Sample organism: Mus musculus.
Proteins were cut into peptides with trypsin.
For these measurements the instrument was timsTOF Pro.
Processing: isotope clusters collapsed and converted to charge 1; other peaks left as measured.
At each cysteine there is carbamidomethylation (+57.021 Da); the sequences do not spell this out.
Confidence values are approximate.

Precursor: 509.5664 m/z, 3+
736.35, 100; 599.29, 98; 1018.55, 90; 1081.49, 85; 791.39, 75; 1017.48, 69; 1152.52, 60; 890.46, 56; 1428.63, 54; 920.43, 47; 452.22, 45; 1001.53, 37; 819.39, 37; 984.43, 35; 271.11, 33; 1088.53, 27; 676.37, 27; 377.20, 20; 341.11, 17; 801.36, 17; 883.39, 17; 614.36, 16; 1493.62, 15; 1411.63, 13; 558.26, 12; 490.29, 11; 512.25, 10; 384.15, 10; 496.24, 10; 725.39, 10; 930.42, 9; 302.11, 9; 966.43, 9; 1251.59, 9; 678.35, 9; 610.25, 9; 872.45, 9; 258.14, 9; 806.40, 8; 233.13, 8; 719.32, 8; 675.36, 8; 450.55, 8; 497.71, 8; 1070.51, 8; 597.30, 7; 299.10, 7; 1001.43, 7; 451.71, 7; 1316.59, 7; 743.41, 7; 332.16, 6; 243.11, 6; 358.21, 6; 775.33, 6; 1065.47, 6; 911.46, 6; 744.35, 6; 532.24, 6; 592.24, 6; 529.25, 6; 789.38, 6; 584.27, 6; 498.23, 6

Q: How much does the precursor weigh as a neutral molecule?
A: It comes to 1525.677 Da, via (m/z − 1.00728) × 3.

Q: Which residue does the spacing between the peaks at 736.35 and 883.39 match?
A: It works out to 147.04, which fits methionine (M) with oxidation (residue mass 147.04).

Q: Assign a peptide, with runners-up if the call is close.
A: NPYAPTM[+15.9949]HFNYR (confidence 0.99)

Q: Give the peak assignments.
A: {"internal PYA": 332.16, "y3": 452.22, "y8-H2O++": 532.24, "y4": 599.29, "y5-NH3": 719.32, "y5": 736.35, "y6-CH4SO": 819.39, "y6": 883.39, "y7-CH4SO": 920.43, "y7-H2O": 966.43, "y7": 984.43, "y8-CH4SO": 1017.48, "y8": 1081.49, "y9-CH4SO": 1088.53, "y9": 1152.52, "y10-CH4SO": 1251.59}

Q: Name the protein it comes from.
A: Oxygen-dependent coproporphyrinogen-III oxidase, mitochondrial (Cpox, P36552), residues 240 to 251.

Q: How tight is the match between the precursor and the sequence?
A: Error in ppm: +0.1 (calculated m/z 509.5664).

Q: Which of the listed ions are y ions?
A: y3, y4, y5, y6, y7, y8 and y9.